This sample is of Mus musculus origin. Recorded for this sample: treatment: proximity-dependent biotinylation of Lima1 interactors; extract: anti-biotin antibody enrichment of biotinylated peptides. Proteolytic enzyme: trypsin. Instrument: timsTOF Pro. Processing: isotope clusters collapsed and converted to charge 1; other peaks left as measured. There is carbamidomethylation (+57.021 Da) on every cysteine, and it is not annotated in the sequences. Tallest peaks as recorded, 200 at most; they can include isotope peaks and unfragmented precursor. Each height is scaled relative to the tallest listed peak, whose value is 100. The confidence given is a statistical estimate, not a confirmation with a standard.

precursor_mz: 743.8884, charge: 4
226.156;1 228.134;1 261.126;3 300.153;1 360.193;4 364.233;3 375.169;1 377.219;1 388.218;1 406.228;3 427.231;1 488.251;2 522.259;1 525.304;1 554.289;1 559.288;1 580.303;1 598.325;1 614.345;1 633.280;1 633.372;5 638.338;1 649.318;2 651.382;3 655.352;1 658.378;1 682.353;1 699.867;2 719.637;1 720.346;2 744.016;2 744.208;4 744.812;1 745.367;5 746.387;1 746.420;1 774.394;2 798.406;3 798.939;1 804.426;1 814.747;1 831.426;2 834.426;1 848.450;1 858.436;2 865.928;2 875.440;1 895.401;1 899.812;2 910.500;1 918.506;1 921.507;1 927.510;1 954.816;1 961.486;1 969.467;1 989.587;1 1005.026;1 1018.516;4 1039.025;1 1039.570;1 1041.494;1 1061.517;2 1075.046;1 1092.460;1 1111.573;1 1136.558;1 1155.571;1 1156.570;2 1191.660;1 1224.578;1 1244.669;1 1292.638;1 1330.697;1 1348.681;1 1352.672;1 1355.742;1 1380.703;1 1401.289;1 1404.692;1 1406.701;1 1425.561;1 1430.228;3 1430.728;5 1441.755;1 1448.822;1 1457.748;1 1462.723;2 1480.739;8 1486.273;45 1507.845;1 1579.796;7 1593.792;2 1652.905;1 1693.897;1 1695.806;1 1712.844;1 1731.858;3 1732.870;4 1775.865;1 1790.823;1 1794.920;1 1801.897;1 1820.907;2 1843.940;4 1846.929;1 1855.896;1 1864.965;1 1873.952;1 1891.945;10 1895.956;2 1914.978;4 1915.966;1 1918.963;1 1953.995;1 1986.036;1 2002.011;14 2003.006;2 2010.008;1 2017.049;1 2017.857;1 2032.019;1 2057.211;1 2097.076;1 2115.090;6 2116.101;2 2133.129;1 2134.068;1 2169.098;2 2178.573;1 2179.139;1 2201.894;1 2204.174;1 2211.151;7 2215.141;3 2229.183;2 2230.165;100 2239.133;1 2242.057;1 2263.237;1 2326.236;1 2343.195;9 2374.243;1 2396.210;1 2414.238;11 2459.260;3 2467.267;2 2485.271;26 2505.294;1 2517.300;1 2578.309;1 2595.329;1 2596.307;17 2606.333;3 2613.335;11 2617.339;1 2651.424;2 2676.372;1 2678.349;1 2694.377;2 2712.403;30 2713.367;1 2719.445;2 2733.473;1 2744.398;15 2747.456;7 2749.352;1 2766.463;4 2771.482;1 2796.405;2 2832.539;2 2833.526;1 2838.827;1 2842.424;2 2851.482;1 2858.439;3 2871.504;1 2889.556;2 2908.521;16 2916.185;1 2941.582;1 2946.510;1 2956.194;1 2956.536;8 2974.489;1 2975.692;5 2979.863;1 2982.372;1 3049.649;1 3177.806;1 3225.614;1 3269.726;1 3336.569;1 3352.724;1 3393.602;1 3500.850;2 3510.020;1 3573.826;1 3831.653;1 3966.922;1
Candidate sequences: {"LM[+15.9949]VQAADLLSAIHTSLHHGIQAQN[+0.9840]GTTK": "fairly high"}
PTMs: oxidation on M2 and deamidation on N24
Calculated mass: 2971.5186 Da
Precursor mass error: +2.0 ppm
Bonds covered: 20 of 27
From protein: N-alpha-acetyltransferase 35, NatC auxiliary subunit (Naa35, Q6PHQ8)
Position in protein: 264-291
Organism: Mus musculus
Residues the ladder does not order: D7-L8, T14-L16, I20-Q21, Q23-N24, T26-K28
Fragment ions:
406.23  y4
649.32  y6
720.35  y7
961.49  y9
1018.52  y10
1155.57  y11
1292.64  y12
1593.79  y15
865.93  y16(2+)
1843.94  y17
1914.98  y18
2002.01  y19
2115.09  y20
2343.20  y22
2414.24  y23
2485.27  y24
2613.34  y25
2712.40  y26
1430.23  y27(2+)
261.13  b2
360.19  b3
488.25  b4
559.29  b5
858.44  b8
875.44  b25(3+)
388.22  y4-H2O
1712.84  y16-H2O
2097.08  y20-H2O
2211.15  y21-NH3
2396.21  y23-H2O
2467.27  y24-H2O
2595.33  y25-H2O
2596.31  y25-NH3
2694.38  y26-H2O
2842.42  y27-NH3
1111.57  b11-H2O
2606.33  b25-H2O
1404.69  b27-H2O(2+)
300.15  int. ADL
375.17  int. M[+15.9949]VQ
1430.73  y27(2+) isotope
1915.97  y18 isotope
2003.01  y19 isotope
2116.10  y20 isotope